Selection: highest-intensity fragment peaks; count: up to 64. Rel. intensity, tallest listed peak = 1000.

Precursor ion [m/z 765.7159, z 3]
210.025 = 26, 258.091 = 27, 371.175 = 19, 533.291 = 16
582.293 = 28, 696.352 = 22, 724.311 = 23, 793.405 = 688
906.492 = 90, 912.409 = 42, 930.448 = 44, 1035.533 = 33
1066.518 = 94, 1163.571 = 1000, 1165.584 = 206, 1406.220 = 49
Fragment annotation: 258.091 is PC(cam) internal, 371.175 is PC(cam)L internal, 533.291 is y4, 582.293 is y9^2, 696.352 is y5, 793.405 is y6, 906.492 is y7, 1066.518 is y8, 1163.571 is y9
ID: LTC(cam)GQVTSTLAPC(cam)LPYLMNR (confidence 90%)
Modifications: carbamidomethylation on C3 and carbamidomethylation on C13
Calculated monoisotopic mass: 2294.1221 Da
Error: +1.6 ppm
Matched intensity: 82%
Cleavages seen: 6 of 19
Specificity: one end was not made by the enzyme

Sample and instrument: The protease used was trypsin. MS/MS acquired on Q Exactive.